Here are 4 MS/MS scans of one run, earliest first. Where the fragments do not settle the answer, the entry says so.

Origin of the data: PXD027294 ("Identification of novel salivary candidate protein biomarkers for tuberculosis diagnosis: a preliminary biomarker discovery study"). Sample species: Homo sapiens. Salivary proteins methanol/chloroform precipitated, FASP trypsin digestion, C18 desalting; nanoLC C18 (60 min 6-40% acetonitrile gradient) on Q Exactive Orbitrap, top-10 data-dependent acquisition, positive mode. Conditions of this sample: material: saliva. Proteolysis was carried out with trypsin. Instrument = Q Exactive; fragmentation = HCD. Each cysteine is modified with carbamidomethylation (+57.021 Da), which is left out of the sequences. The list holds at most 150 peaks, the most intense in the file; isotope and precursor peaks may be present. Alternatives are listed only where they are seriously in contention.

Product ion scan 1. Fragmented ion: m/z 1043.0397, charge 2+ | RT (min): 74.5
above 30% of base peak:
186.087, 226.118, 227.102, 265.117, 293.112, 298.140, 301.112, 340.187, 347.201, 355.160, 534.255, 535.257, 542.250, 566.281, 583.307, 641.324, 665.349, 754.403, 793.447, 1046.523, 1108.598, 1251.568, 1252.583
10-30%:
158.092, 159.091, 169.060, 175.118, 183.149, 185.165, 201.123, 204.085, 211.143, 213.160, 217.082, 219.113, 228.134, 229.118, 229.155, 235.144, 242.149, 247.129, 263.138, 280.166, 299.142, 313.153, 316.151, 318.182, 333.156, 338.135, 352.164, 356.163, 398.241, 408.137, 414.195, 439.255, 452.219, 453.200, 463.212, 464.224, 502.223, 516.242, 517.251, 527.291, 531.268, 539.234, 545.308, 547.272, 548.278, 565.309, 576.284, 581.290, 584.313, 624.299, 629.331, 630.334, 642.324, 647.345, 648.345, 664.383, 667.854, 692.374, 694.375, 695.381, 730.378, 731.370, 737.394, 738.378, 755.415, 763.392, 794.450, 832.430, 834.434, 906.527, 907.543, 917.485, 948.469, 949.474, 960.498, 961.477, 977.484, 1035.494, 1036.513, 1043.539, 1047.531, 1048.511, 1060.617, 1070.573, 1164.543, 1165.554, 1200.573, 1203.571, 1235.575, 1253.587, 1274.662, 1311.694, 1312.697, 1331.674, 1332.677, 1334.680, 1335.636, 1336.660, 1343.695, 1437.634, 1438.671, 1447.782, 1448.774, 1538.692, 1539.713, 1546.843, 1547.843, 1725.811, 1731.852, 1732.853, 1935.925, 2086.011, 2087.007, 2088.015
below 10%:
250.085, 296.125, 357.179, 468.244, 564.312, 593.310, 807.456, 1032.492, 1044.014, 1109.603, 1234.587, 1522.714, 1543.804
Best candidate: NADLQVLKPEPELVYEDL (99%)
Modified residues: none; Theoretical neutral mass: 2084.0678 Da
Matched peaks:
y(2) 247.129
y(4) 539.234
y(8) 977.484
y(10) 1203.571
y(11) 1331.674
y(13) 1543.804
b(2) 186.087
b(3) 301.112
b(4) 414.195
b(5) 542.250
b(6) 641.324
b(7) 754.403
b(10) 1108.598
b(12) 1334.680
b(12)++ 667.854
b(13) 1447.782
b(14) 1546.843
y(2)-H2O 229.118
b(2)-NH3 169.060
b(6)-NH3 624.299
b(7)-NH3 737.394
a(2) 158.092
internal PEL 340.187
internal DLQ 357.179
internal YED 408.137
internal PELV 439.255
internal PEPE 453.200
internal PEPEL 566.281
internal PEPELV 665.349
b(6) isotope 642.324
b(10) isotope 1109.603
y(11) isotope 1332.677
b(13) isotope 1448.774
b(14) isotope 1547.843

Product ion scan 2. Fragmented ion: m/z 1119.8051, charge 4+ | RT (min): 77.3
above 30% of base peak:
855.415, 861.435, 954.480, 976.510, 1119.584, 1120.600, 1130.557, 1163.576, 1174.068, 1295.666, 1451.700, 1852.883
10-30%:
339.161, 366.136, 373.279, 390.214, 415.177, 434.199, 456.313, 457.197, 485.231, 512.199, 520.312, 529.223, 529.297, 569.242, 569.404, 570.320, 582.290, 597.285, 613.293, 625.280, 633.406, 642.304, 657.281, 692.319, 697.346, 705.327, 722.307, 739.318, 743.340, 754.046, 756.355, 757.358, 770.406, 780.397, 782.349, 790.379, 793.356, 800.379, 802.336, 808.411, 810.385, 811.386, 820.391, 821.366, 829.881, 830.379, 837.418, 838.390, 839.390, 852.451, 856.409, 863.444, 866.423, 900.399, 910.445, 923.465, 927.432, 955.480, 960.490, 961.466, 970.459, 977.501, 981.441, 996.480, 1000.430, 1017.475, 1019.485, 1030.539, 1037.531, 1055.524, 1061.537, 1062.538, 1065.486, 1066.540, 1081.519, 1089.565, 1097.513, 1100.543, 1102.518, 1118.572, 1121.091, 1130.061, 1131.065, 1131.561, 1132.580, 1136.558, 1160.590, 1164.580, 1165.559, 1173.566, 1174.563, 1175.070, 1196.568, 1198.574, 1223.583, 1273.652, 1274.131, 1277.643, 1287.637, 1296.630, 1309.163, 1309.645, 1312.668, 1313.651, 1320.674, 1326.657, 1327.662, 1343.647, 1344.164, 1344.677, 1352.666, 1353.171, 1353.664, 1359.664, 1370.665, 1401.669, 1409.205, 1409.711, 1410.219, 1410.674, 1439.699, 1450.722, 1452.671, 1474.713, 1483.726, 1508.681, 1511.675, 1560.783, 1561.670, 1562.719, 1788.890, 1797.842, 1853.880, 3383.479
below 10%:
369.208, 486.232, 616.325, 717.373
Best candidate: LGEDNINVVEGNEQFISASK[+43.0058]SIVHPSYNSNTLNNDIM[+15.9949]LIK (30%)
Matched peaks:
y(3) 373.279
y(4) 520.312
y(5) 633.406
y(8) 976.510
y(16) 1852.883
y(22)++ 1274.131
y(23)++ 1309.645
b(4) 415.177
b(5) 529.223
b(6) 642.304
b(7) 756.355
b(8) 855.415
b(9) 954.480
b(14) 1511.675
b(24)++ 1312.668
y(4)-CH4SO 456.313
y(11)-NH3 1287.637
y(16)-CH4SO 1788.890
y(20)-NH3++ 1136.558
y(26)-NH3++ 1474.713
b(5)-NH3 512.199
b(6)-NH3 625.280
b(7)-NH3 739.318
b(8)-H2O 837.418
b(8)-NH3 838.390
b(25)-NH3++ 1352.666
internal DNIN 457.197
b(8)-NH3 isotope 839.390
b(9) isotope 955.480
b(25)-NH3++ isotope 1353.171
b(25)-NH3++ 2nd isotope 1353.664
y(16) isotope 1853.880

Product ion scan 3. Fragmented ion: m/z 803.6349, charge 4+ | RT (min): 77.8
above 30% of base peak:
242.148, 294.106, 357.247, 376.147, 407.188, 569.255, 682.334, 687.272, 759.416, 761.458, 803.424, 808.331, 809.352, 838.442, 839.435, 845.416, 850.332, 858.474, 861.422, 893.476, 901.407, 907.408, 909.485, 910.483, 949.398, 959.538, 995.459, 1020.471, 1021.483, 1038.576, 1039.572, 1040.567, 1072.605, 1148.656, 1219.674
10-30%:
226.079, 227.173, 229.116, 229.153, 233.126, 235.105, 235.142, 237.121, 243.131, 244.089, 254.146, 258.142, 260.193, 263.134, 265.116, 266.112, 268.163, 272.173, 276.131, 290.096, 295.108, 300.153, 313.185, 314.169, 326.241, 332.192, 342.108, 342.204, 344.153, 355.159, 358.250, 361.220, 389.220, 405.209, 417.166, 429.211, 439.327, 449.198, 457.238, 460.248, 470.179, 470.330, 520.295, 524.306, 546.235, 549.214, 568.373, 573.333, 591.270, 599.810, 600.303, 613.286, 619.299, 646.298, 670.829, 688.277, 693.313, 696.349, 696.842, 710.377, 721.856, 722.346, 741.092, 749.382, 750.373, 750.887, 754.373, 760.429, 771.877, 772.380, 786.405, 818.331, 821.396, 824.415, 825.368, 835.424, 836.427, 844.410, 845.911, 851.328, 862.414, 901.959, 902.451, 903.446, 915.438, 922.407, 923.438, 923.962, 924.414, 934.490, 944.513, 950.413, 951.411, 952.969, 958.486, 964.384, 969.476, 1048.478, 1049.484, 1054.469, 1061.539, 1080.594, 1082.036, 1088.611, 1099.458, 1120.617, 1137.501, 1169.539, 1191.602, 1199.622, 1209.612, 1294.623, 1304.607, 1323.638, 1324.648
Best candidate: WGDAGAEYVVESTGVFTT[+27.9949]M[+15.9949]EKAGAHLQGGAK (30%)
Matched peaks:
y(4) 332.192
y(5) 460.248
y(6) 573.333
y(9) 838.442
y(10) 909.485
y(14)++ 721.856
y(15)++ 772.380
y(18)++ 923.962
b(7) 687.272
b(8) 850.332
b(9) 949.398
b(10) 1048.478
y(3)-NH3 258.142
y(18)-NH3++ 915.438
a(10) 1020.471
b(7) isotope 688.277
b(8) isotope 851.328
y(10) isotope 910.483
a(10) isotope 1021.483
b(10) isotope 1049.484

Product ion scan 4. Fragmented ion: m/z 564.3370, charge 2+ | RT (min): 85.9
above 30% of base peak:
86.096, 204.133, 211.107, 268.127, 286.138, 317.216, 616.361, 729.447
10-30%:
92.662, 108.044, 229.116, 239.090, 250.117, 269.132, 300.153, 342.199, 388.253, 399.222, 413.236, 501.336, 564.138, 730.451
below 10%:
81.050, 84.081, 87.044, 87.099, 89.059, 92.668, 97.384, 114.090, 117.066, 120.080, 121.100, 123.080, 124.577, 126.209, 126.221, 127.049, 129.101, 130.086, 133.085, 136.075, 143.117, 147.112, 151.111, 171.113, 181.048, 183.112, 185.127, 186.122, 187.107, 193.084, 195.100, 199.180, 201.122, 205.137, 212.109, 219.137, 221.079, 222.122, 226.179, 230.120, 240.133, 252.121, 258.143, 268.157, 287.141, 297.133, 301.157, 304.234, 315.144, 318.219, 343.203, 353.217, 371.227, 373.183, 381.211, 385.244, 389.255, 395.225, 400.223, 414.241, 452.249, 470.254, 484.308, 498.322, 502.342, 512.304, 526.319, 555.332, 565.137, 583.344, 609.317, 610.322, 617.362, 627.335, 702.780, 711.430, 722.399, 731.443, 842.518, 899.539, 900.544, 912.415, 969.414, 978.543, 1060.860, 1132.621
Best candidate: [+27.9949]-LSGLLDLALGK (65%); alternatively LS[+27.9949]GLLDLALGK (25%)
Matched peaks under the best match:
y(1) 147.112
y(2) 204.133
y(3) 317.216
y(4) 388.253
y(5) 501.336
y(6) 616.361
y(7) 729.447
b(2) 229.116
b(3) 286.138
b(4) 399.222
b(5) 512.304
b(6) 627.335
y(1)-H2O 129.101
y(1)-NH3 130.086
y(2)-H2O 186.122
y(2)-NH3 187.107
y(4)-NH3 371.227
y(5)-NH3 484.308
y(7)-H2O 711.430
b(2)-H2O 211.107
b(3)-H2O 268.127
b(4)-H2O 381.211
b(6)-H2O 609.317
b(7)-H2O 722.399
a(1) 114.090
a(2) 201.122
a(3) 258.143
precursor-H2O++ 555.332
internal GL-CO 143.117
internal GL 171.113
internal LA 185.127
internal DLA 300.153
internal LLD 342.199
internal LDLA 413.236
imm. K-NH3 84.081
imm. L/I 86.096
imm. L/I isotope 87.099
y(2) isotope 205.137
b(2)-H2O isotope 212.109
b(2) isotope 230.120
b(3)-H2O isotope 269.132
b(3) isotope 287.141
internal DLA isotope 301.157
y(3) isotope 318.219
internal LLD isotope 343.203
y(4) isotope 389.255
b(4) isotope 400.223
internal LDLA isotope 414.241
y(5) isotope 502.342
b(6)-H2O isotope 610.322
y(6) isotope 617.362
y(7) isotope 730.451